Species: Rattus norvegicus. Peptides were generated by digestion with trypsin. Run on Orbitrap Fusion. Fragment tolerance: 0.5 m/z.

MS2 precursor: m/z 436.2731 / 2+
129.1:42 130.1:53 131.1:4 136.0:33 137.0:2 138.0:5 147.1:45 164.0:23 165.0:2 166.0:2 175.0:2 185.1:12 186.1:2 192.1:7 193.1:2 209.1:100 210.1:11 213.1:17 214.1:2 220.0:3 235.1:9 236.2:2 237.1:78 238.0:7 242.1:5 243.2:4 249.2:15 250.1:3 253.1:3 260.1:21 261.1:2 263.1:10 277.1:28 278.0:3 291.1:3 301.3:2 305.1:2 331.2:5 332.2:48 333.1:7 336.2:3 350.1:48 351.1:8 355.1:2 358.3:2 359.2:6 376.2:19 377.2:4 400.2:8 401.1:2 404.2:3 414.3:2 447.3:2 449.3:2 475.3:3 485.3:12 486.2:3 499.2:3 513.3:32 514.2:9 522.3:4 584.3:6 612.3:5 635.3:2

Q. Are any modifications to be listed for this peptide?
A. No, nothing to report.

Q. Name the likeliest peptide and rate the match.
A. {"HVIYVLK": "very strong, 98%"}

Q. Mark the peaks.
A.
ion	m/z
y1-H2O+	129.1
y1-NH3+	130.1
imm(Y)	136.0
y1+	147.1
a2+	209.1
b2+	237.1
y2-H2O+	242.1
y2+	260.1
b3-H2O+	332.2
b3+	350.1
b3+ M+1	351.1
y3+	359.2
a4+	485.3
b4+	513.3
b4+ M+1	514.2
y4+	522.3
a5+	584.3
b5+	612.3
y5+	635.3

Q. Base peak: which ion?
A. m/z 209.1 is assigned as a2+, that is, the first 2 residues (HV), charge 1+, minus CO.

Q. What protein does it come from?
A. Alpha-tubulin N-acetyltransferase 1 (Atat1, Q6MG11), residues 75 to 81; the same sequence is also encoded elsewhere (other genes: 1).